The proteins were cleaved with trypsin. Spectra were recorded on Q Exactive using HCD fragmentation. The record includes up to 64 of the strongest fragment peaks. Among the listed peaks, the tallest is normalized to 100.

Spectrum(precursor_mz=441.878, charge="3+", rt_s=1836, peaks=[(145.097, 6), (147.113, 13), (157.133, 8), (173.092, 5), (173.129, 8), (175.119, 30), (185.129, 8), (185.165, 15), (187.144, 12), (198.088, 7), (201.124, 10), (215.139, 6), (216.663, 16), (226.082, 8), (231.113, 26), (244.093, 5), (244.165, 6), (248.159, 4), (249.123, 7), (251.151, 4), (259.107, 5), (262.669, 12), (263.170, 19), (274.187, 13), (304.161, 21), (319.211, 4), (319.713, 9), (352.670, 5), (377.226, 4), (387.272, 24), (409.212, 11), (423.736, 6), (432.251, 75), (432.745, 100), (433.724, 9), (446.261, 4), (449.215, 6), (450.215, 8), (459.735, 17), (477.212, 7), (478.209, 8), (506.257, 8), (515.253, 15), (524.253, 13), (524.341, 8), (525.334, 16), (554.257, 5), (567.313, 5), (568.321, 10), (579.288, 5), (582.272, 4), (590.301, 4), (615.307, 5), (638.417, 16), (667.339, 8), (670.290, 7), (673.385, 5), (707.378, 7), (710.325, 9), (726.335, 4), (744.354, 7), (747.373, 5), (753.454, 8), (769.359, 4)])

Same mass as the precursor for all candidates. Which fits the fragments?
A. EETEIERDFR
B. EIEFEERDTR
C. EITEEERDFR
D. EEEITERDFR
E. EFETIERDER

EFETIERDER (E). Matched b and y ions by option: 1 for A, 1 for B, 1 for C, 1 for D and 6 for E.

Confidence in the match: 0.99
Annotation: 175.12 = y(1); 249.12 = a(2); 259.11 = b(2)-H2O; 304.16 = y(2); 352.67 = y(5)++; 409.21 = y(6)++; 459.74 = y(7)++; 515.25 = y(8)-H2O++; 524.25 = y(8)++